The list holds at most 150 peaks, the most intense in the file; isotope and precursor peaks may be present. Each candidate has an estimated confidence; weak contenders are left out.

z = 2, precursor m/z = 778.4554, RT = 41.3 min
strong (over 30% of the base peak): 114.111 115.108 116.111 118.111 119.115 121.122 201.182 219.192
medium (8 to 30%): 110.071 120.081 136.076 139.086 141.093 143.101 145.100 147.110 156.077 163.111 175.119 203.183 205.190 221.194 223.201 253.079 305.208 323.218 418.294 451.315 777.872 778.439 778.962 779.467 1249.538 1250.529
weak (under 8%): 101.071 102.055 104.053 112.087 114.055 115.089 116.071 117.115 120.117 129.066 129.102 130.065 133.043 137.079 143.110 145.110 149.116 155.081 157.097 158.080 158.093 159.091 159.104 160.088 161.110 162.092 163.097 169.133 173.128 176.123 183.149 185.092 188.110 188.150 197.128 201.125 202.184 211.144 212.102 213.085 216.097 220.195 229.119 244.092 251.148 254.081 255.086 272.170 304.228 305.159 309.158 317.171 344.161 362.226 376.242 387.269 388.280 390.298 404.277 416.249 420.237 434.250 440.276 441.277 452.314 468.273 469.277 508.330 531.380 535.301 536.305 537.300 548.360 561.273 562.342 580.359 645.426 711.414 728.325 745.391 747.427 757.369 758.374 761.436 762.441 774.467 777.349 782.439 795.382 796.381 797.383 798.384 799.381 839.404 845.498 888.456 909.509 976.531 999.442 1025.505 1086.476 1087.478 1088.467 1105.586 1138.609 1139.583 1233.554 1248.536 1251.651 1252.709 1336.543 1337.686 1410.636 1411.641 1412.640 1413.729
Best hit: (itraq8)-LLNEAMEK(itraq8) - 90%
Mods: an iTRAQ 8-plex tag on the N-terminus and an iTRAQ 8-plex tag on K8; Intensity explained: 40%; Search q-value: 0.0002; Source protein: Putative glyoxalase domain-containing protein 4 (C7M84_013300, A0A423SW97); Protein positions: 120-127; Organism: Penaeus vannamei; Order taken from the database: none
Labelled peaks: 102.055: Imm-E; 104.053: Imm-M; 114.111: reporter ion; 115.108: reporter ion; 116.111: reporter ion; 117.115: reporter ion; 118.111: reporter ion; 119.115: reporter ion; 120.117: reporter ion; 121.122: reporter ion; 390.298: a1; 418.294: b1; 451.315: y1; 452.314: y1 isotope; 531.380: b2; 562.342: y2-H2O; 580.359: y2; 645.426: b3; 711.414: y3; 774.467: b4; 782.439: y4; 845.498: b5; 976.531: b6; 1025.505: y6; 1105.586: b7; 1138.609: y7

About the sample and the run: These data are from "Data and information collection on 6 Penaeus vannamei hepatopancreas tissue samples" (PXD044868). The sample was obtained from Penaeus vannamei. Sample details: material: hepatopancreas; treatment: white spot syndrome virus infection; time: 12 h post infection. The peptides come from proteins digested with trypsin. The instrument in this experiment was Q Exactive HF.